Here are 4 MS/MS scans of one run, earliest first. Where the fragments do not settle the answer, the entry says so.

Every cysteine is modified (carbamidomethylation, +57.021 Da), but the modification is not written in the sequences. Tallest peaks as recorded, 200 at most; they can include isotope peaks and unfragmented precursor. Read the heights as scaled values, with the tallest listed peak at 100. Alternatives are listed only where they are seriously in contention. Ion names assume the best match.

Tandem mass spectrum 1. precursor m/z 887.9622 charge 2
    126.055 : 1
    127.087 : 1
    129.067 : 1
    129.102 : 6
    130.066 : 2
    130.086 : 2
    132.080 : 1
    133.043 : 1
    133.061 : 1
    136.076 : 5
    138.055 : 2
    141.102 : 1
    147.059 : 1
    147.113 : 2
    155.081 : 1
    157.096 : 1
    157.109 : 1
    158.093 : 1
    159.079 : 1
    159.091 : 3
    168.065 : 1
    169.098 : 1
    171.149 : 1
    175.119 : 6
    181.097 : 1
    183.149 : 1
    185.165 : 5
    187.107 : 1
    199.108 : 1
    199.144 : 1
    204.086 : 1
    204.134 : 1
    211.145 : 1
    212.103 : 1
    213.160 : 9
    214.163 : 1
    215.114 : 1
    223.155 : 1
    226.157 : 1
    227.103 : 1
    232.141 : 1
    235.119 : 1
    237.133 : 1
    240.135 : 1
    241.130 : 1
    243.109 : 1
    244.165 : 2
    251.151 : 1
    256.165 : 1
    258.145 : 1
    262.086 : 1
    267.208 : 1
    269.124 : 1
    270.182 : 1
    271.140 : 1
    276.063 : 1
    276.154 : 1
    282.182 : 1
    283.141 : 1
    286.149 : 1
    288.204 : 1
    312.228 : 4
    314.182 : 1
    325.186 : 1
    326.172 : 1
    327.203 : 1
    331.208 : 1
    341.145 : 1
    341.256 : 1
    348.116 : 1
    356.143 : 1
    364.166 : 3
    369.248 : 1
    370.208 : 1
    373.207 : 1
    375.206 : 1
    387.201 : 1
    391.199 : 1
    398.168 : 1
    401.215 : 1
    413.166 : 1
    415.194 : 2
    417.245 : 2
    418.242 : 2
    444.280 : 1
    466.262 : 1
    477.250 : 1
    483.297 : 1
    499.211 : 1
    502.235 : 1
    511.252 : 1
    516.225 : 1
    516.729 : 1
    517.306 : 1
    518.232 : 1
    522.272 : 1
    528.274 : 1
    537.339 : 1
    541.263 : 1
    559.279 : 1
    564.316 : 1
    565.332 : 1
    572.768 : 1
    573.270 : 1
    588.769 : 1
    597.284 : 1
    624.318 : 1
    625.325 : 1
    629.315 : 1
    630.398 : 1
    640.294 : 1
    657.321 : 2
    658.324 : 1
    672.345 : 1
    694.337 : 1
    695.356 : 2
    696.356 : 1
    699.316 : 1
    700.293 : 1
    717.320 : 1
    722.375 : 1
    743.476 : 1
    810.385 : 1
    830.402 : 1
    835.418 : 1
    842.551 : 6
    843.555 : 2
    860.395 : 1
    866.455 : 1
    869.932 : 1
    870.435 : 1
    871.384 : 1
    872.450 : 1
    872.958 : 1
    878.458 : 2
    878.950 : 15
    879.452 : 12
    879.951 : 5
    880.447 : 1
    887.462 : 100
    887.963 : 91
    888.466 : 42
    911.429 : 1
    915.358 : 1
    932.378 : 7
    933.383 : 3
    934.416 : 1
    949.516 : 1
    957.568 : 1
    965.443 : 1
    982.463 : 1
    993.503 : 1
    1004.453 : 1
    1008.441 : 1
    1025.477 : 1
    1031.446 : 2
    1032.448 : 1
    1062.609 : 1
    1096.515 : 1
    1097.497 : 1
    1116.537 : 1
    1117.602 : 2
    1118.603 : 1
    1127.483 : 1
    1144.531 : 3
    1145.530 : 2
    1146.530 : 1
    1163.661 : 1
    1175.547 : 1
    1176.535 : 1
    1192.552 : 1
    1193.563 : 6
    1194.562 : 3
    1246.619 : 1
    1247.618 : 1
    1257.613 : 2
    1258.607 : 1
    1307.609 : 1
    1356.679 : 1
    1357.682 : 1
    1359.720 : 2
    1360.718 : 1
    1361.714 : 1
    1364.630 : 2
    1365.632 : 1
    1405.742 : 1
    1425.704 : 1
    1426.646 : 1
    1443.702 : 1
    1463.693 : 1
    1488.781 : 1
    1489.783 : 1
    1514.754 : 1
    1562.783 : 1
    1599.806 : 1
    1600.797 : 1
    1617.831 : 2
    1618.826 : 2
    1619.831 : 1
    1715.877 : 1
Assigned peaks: imm C(cam) at 133.043; y1-H2O at 157.109; y1-NH3 at 158.093; y1 at 175.119; y2-NH3 at 215.114; y2 at 232.141; b2-NH3 at 269.124; b2 at 286.149; y3-NH3 at 314.182; y3 at 331.208; a3 at 387.201; b3-NH3 at 398.168; y4-NH3 at 401.215; b3 at 415.194; y4 at 418.242; b4-NH3 at 511.252; b8++ at 516.225; b8++ 13C at 516.729; y5 at 517.306; b4 at 528.274; b9++ at 572.768; b9++ 13C at 573.270; b10++ at 629.315; y6 at 630.398; b5-NH3 at 640.294; b5 at 657.321; b5 13C at 658.324; y7 at 743.476; y8 at 842.551; y8 13C at 843.555; precursor-H2O++ at 878.458; precursor-NH3++ at 878.950; precursor-NH3++ 13C at 879.452; precursor-NH3++ 13C2 at 879.951; precursor-NH3++ 13C3 at 880.447; precursor++ at 887.462; precursor++ 13C at 887.963; precursor++ 13C2 at 888.466; b7-NH3 at 915.358; b7 at 932.378; b7 13C at 933.383; y9 at 957.568; b8 at 1031.446; b8 13C at 1032.448; a9 at 1116.537; y10 at 1117.602; y10 13C at 1118.603; b9 at 1144.531; b9 13C at 1145.530; b9 13C2 at 1146.530; b10 at 1257.613; b10 13C at 1258.607; b11 at 1356.679; b11 13C at 1357.682; y12 at 1359.720; y12 13C at 1360.718; y12 13C2 at 1361.714; b12-H2O at 1425.704; b12 at 1443.702; y13 at 1488.781; y13 13C at 1489.783; b14 at 1599.806; y14-NH3 at 1600.797; y14 at 1617.831; y14 13C at 1618.826; y14 13C2 at 1619.831
Assignment: REELECDVLLVSVGR isolated at M+1 (confidence 99%)
Theoretical neutral mass: 1772.9091 Da; Bond coverage: 14 of 14; Observed mass: 1773.910 Da (M+1 peak)

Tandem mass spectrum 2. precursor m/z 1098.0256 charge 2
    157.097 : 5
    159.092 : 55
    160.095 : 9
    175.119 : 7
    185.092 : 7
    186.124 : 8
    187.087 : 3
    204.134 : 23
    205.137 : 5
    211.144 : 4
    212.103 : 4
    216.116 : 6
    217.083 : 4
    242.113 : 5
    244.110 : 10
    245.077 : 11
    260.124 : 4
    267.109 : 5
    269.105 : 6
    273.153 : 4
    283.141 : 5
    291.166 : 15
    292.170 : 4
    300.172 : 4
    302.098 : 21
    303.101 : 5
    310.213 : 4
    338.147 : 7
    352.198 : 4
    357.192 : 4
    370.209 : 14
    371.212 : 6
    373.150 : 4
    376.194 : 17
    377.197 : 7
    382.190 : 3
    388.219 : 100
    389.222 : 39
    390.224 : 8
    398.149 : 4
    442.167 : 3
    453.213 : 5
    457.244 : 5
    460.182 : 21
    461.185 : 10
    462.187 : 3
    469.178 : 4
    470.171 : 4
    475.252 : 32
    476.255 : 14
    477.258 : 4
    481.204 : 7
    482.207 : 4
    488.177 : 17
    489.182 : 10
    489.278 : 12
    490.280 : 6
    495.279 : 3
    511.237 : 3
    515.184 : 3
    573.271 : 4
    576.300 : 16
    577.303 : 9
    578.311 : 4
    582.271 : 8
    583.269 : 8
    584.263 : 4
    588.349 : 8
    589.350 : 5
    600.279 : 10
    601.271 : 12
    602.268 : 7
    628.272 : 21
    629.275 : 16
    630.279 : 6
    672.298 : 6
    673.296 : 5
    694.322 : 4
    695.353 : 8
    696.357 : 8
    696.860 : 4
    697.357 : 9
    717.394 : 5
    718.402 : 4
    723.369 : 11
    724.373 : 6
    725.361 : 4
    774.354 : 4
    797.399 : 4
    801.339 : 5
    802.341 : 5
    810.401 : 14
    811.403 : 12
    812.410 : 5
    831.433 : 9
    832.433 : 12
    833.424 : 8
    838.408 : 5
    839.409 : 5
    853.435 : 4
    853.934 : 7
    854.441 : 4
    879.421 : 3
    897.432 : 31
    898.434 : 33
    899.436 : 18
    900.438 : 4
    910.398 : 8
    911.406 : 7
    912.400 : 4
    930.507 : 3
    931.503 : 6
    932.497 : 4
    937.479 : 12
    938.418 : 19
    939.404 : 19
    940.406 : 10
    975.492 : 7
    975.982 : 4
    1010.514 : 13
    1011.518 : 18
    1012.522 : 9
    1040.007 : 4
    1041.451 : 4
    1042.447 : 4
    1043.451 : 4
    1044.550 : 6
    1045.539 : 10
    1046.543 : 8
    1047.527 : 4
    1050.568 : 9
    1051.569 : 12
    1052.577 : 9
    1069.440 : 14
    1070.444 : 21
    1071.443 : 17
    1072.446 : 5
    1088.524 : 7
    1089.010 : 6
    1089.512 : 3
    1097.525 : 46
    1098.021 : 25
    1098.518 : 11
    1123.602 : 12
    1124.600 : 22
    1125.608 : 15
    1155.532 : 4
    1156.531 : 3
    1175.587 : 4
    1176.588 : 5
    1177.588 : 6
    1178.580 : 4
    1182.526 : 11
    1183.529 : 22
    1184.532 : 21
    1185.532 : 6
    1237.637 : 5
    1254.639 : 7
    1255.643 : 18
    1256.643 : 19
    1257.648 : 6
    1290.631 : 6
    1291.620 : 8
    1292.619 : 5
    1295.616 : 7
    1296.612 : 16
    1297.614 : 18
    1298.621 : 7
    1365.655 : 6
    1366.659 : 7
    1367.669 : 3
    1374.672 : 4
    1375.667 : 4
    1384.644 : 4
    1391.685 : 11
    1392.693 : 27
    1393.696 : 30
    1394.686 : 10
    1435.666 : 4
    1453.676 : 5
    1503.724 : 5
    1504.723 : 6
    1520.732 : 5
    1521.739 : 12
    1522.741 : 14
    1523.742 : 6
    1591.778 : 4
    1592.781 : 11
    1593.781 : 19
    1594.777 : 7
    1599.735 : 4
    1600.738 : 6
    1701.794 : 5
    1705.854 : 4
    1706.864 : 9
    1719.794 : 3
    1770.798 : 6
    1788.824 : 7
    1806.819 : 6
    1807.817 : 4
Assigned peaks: SP-CO internal at 157.097; imm W at 159.092; imm W 13C at 160.095; SP internal at 185.092; y2-H2O at 186.124; y2 at 204.134; y2 13C at 205.137; a2 at 217.083; PSG internal at 242.113; GW internal at 244.110; b2 at 245.077; EH internal at 267.109; HM internal at 269.105; y3-H2O at 273.153; y3 at 291.166; y3 13C at 292.170; WL internal at 300.172; b3 at 302.098; b3 13C at 303.101; AEH internal at 338.147; GWL internal at 357.192; y4-H2O at 370.209; y4-H2O 13C at 371.212; EGW internal at 373.150; HML internal at 382.190; y4 at 388.219; y4 13C at 389.222; y4 13C2 at 390.224; EHM internal at 398.149; y5-H2O at 457.244; a4 at 460.182; a4 13C at 461.185; a4 13C2 at 462.187; b4-H2O at 470.171; y5 at 475.252; y5 13C at 476.255; y5 13C2 at 477.258; b4 at 488.177; b4 13C at 489.182; EHML internal at 511.237; y6 at 576.300; y6 13C at 577.303; y6 13C2 at 578.311; b6 at 672.298; b6 13C at 673.296; y7 at 723.369; y7 13C at 724.373; b7 at 801.339; b7 13C at 802.341; y8 at 810.401; y8 13C at 811.403; y8 13C2 at 812.410; y9-H2O at 879.421; y9 at 897.432; y9 13C at 898.434; y9 13C2 at 899.436; y9 13C3 at 900.438; y10 at 1010.514; y10 13C at 1011.518; y10 13C2 at 1012.522; a9 at 1041.451; a9 13C at 1042.447; a9 13C2 at 1043.451; b9 at 1069.440; b9 13C at 1070.444; b9 13C2 at 1071.443; b9 13C3 at 1072.446; y11 at 1123.602; y11 13C at 1124.600; y11 13C2 at 1125.608; b10 at 1182.526; b10 13C at 1183.529; b10 13C2 at 1184.532; b10 13C3 at 1185.532; y12 at 1254.639; y12 13C at 1255.643; y12 13C2 at 1256.643; y12 13C3 at 1257.648; b11 at 1295.616; b11 13C at 1296.612; b11 13C2 at 1297.614; b11 13C3 at 1298.621; y13-NH3 at 1374.672; y13-NH3 13C at 1375.667; y14-NH3 at 1503.724; y14-NH3 13C at 1504.723; y14 at 1520.732; y14 13C at 1521.739; y14 13C2 at 1522.741; y14 13C3 at 1523.742; y15 at 1591.778; y15 13C at 1592.781; y15 13C2 at 1593.781; y15 13C3 at 1594.777
Assignment: DEGWLAEHMLISSFTSPSGK isolated at M+3 (confidence 99%)
Theoretical neutral mass: 2191.0256 Da; Bond coverage: 17 of 19; Protein: phosphoenolpyruvate carboxykinase (GTP) (M513_02015, A0A085MIT4); Observed mass: 2194.037 Da (M+3 peak)

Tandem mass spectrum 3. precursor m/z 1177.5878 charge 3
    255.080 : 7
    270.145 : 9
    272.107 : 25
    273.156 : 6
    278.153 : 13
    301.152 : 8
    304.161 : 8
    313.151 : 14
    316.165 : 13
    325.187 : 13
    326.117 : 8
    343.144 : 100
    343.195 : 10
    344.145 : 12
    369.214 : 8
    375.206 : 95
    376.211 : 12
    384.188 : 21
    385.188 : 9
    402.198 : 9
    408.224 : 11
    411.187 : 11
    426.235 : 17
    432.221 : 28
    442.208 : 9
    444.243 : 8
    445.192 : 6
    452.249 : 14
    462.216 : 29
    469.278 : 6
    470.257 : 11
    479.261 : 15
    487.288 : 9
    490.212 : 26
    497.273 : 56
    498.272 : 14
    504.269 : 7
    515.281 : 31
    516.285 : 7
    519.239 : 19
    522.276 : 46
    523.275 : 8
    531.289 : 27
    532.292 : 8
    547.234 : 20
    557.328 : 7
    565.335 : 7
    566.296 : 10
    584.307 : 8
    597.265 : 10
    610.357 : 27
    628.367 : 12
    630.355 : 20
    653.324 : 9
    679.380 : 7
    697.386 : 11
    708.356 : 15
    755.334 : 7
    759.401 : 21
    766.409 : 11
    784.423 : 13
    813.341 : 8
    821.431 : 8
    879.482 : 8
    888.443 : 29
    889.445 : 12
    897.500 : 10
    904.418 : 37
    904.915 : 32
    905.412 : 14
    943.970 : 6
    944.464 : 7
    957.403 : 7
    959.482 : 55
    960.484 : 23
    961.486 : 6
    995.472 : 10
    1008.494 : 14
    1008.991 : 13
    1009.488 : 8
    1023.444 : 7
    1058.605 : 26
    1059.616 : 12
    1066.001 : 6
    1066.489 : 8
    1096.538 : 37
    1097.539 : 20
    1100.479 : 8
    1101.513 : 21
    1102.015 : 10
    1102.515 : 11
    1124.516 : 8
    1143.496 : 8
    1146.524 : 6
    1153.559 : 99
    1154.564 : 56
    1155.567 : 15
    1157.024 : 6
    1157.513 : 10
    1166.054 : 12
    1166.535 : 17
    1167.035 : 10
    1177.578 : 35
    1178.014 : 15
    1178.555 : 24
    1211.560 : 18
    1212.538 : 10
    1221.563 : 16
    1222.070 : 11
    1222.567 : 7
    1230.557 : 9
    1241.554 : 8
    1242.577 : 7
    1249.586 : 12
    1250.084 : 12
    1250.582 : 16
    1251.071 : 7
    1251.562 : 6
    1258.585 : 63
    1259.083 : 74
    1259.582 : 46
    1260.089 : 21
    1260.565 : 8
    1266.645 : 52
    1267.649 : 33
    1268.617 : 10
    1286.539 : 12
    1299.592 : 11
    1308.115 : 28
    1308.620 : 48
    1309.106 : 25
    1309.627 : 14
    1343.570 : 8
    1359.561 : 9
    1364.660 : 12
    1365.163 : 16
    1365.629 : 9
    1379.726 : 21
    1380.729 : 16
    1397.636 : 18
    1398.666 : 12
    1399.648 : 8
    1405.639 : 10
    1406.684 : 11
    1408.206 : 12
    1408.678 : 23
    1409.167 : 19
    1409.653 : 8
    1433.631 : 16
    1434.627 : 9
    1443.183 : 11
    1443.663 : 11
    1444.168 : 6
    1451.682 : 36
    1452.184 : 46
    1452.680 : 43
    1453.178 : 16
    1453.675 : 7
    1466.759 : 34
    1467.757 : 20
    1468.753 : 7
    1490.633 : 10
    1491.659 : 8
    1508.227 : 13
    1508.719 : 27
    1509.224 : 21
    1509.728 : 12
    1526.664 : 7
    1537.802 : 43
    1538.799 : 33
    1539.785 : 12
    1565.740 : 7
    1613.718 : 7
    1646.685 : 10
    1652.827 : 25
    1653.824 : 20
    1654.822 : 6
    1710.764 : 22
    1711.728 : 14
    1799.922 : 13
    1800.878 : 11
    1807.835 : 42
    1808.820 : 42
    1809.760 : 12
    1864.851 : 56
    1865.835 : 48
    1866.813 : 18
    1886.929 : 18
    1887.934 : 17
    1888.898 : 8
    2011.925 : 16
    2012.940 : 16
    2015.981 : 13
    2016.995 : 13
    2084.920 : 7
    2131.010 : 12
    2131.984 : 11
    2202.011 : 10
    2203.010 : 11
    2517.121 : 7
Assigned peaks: a4 at 273.156; b4 at 301.152; y2 at 304.161; b5-H2O at 384.188; b5-H2O 13C at 385.188; b5 at 402.198; y3 at 432.221; a6 at 487.288; b6-H2O at 497.273; b6-H2O 13C at 498.272; b6 at 515.281; b6 13C at 516.285; y4 at 531.289; y4 13C at 532.292; b7-H2O at 610.357; b7 at 628.367; y5 at 630.355; b8-H2O at 697.386; y6 at 759.401; b9-H2O at 784.423; y7 at 888.443; y7 13C at 889.445; b10-H2O at 897.500; y17++ at 943.970; y17++ 13C at 944.464; y8 at 959.482; y8 13C at 960.484; y8 13C2 at 961.486; y18++ at 1008.494; y18++ 13C at 1008.991; y18++ 13C2 at 1009.488; y19++ at 1066.001; y9 at 1096.538; y9 13C at 1097.539; y20++ at 1101.513; y20++ 13C at 1102.015; y20++ 13C2 at 1102.515; y10 at 1153.559; y10 13C at 1154.564; y10 13C2 at 1155.567; y21-H2O++ at 1157.024; y21++ at 1166.054; y22-NH3++ at 1221.563; y22-NH3++ 13C at 1222.070; y22-NH3++ 13C2 at 1222.567; y23-H2O++ at 1249.586; y23-H2O++ 13C at 1250.084; y23-H2O++ 13C2 at 1250.582; y23++ at 1258.585; y23++ 13C at 1259.083; y23++ 13C2 at 1259.582; y23++ 13C3 at 1260.089; y11 at 1266.645; y11 13C at 1267.649; y24-NH3++ at 1299.592; y24++ at 1308.115; y24++ 13C at 1308.620; y25++ at 1364.660; y25++ 13C at 1365.163; y12 at 1379.726; y12 13C at 1380.729; y26-NH3++ at 1399.648; y27-NH3++ at 1443.183; y27++ at 1451.682; y27++ 13C at 1452.184; y27++ 13C2 at 1452.680; y27++ 13C3 at 1453.178; y13 at 1466.759; y13 13C at 1467.757; y13 13C2 at 1468.753; y28++ at 1508.227; y28++ 13C at 1508.719; y28++ 13C2 at 1509.224; y28++ 13C3 at 1509.728; y14 at 1537.802; y14 13C at 1538.799; y15 at 1652.827; y15 13C at 1653.824; y15 13C2 at 1654.822; y17 at 1886.929; y17 13C at 1887.934; y18 at 2015.981; y18 13C at 2016.995; y19 at 2131.010
Assignment: ATGATLISSLVGQEADESFDASLLGHAEEVVQER isolated at M+1 (confidence 99%)
Theoretical neutral mass: 3528.7220 Da; Bond coverage: 26 of 33; Observed mass: 3529.742 Da (M+1 peak)

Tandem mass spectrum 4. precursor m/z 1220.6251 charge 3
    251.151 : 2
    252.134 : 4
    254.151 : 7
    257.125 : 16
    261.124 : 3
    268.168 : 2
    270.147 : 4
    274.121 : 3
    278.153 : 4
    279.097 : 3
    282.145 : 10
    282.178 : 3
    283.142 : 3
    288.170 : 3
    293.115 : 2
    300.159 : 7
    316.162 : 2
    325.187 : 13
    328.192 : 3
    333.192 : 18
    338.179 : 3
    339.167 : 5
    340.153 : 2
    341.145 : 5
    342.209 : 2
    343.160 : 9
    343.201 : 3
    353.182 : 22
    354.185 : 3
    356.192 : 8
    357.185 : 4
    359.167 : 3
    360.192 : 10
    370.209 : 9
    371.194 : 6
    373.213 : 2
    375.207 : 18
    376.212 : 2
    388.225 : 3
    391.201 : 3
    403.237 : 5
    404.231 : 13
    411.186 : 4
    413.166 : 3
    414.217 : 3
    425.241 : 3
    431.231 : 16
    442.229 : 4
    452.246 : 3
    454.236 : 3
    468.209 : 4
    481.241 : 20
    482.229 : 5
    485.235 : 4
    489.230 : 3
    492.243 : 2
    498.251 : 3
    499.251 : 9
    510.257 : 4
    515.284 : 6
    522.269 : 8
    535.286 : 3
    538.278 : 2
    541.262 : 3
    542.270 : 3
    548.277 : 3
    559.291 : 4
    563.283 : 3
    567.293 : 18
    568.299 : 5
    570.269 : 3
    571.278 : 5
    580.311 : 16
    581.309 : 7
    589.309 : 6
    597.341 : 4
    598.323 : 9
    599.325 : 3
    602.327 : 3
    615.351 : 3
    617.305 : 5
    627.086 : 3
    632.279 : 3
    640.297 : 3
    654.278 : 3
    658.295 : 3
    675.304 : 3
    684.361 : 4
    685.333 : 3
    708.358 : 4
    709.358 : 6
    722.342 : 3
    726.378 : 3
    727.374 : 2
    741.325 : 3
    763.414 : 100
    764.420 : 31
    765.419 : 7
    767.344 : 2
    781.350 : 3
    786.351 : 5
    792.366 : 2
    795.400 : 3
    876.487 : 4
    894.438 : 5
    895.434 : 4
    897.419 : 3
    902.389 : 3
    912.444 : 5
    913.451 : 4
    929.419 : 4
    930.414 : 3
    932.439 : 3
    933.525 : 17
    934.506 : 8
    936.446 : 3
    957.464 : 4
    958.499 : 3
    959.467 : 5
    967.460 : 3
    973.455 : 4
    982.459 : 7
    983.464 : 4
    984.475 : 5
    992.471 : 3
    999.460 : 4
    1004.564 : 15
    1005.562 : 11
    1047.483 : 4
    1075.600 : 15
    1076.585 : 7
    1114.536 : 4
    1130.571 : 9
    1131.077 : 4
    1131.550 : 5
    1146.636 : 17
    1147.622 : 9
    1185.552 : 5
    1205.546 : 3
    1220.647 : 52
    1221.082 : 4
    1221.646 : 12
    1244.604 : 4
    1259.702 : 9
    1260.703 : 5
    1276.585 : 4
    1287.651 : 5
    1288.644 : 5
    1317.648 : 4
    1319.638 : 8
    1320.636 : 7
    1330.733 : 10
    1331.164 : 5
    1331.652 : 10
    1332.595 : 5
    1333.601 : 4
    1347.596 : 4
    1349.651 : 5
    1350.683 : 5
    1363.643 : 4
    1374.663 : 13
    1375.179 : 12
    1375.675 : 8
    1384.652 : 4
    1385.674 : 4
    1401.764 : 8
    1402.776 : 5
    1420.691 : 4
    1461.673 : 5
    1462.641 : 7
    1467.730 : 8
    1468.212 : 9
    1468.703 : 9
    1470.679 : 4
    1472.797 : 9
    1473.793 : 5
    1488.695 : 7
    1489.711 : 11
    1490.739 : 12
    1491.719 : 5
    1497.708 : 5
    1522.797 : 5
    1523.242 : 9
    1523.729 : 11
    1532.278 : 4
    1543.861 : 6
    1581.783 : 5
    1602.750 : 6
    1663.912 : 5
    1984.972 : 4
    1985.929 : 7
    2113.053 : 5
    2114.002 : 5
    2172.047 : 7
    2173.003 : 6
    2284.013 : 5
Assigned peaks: GAQ internal at 257.125; WS internal at 274.121; b3-H2O at 282.145; b3 at 300.159; y2-NH3 at 316.162; y2 at 333.192; b4-H2O at 353.182; b4-H2O 13C at 354.185; QVQ internal at 356.192; PVY internal at 360.192; LGAQ internal at 370.209; b4 at 371.194; y3 at 404.231; PVYA internal at 431.231; b5-H2O at 481.241; b5-NH3 at 482.229; b5 at 499.251; QVQW internal at 542.270; y4 at 567.293; y4 13C at 568.299; b6-H2O at 580.311; b6-H2O 13C at 581.309; b6 at 598.323; b6 13C at 599.325; PVYAW internal at 617.305; b7-H2O at 708.358; b7-NH3 at 709.358; b7 at 726.378; y6 at 763.414; y6 13C at 764.420; y6 13C2 at 765.419; y7 at 876.487; b8-H2O at 894.438; b8-H2O 13C at 895.434; b8 at 912.444; b8 13C at 913.451; y8 at 933.525; b9-NH3 at 982.459; b9-NH3 13C at 983.464; b9-NH3 13C2 at 984.475; y9 at 1004.564; y9 13C at 1005.562; y10 at 1075.600; y22++ at 1130.571; y22++ 13C at 1131.077; y11 at 1146.636; y12 at 1259.702; y12 13C at 1260.703; y25++ at 1287.651; b26-H2O++ at 1319.638; y13 at 1330.733; y26++ at 1331.164; y27++ at 1374.663; y14 at 1401.764; y14 13C at 1402.776; y28++ at 1467.730; y15 at 1472.797; y15 13C at 1473.793; b30++ at 1497.708; y29-NH3++ at 1523.242; y16 at 1543.861; y17-NH3 at 1663.912; y21 at 2113.053
Assignment: ELGAQVQWSSSNIFSTQ[Deamidated]DHAAAALAAAGIPVYAWK (confidence 65%) or ELGAQVQWSSSN[Deamidated]IFSTQDHAAAALAAAGIPVYAWK (confidence 25%)
Protein: Adenosylhomocysteinase (M513_01073, A0A085MXD7); Observed mass: 3658.853 Da

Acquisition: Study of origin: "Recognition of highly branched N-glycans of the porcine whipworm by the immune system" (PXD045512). Taxon: Trichuris suis. Enzyme used for proteolysis: trypsin. Instrument of acquisition: Q Exactive.